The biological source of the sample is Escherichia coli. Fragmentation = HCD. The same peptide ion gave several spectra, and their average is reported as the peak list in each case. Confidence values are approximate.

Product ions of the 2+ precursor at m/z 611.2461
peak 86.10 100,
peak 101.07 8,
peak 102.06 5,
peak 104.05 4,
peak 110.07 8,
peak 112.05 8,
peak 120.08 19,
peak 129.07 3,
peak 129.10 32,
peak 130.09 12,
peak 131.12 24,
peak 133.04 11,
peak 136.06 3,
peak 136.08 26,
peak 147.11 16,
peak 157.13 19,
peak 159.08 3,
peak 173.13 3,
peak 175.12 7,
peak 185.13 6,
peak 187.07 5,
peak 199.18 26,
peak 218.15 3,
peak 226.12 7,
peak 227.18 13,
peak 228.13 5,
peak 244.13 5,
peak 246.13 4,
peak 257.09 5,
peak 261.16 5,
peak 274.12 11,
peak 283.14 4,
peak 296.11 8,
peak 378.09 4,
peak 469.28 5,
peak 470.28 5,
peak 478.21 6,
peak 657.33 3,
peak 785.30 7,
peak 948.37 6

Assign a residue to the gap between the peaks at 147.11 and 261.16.
The match is asparagine (N): gap 114.05, residue mass 114.04.

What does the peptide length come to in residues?
Residue count: 9.

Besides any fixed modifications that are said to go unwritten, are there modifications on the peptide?
Yes, the peptide is modified: carbamidomethylation on C2, carbamidomethylation on C5 and carbamidomethylation on C7.

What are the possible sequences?
LC[+57.0215]YFC[+57.0215]GC[+57.0215]NK
P(correct): 0.99

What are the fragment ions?
Imm-L/I = 86.10, Imm-F = 120.08, y1-H2O = 129.10, y1-NH3 = 130.09, Imm-C(cam) = 133.04, Imm-Y = 136.08, y1 = 147.11, y2-NH3 = 244.13, a2 = 246.13, y2 = 261.16, b2 = 274.12, int(C[+57.0215]GC[+57.0215]) = 378.09, y4 = 478.21, y6 = 785.30, y7 = 948.37

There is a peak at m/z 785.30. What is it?
The peak at m/z 785.30 is the ion y6, which here means the last 6 residues (FCGCNK), charge 1+.

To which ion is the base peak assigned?
You are looking at Imm-L/I at m/z 86.10, which corresponds to the immonium ion of leucine or isoleucine.

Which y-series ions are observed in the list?
y1, y2, y4, y6 and y7.